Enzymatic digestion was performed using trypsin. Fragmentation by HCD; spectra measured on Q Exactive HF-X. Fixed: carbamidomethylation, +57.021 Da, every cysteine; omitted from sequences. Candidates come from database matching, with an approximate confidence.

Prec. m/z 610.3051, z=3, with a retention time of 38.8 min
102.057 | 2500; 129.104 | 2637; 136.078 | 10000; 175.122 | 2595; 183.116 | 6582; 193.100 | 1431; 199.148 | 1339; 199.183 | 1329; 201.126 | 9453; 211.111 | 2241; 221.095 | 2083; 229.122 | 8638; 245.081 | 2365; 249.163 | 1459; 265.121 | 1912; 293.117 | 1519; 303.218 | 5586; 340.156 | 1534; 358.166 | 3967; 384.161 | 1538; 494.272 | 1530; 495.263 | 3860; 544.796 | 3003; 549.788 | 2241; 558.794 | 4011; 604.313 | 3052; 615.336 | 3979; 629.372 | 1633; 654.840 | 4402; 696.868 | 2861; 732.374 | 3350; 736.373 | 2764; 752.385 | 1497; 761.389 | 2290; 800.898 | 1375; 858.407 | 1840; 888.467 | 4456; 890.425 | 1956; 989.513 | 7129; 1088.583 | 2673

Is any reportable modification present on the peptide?
Modifications to report: none.

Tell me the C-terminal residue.
Residue: arginine (R).

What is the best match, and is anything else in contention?
LDEYGYVTGVQGEDKR
ID confidence: very strong, 99%

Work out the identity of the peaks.
102.057 = imm. E | 136.078 = imm. Y | 175.122 = y1 | 193.100 = int. YG-CO | 201.126 = a2 | 211.111 = b2-H2O | 221.095 = int. YG | 229.122 = b2 | 245.081 = int. DE | 265.121 = int. EY-CO | 293.117 = int. EY | 303.218 = y2 | 340.156 = b3-H2O | 358.166 = b3 | 384.161 = int. YGY | 495.263 = y9²⁺ | 544.796 = y10²⁺ | 604.313 = y5 | 654.840 = y12²⁺ | 732.374 = y6 | 736.373 = y13²⁺ | 800.898 = y14²⁺ | 858.407 = y15²⁺ | 888.467 = y8 | 989.513 = y9 | 1088.583 = y10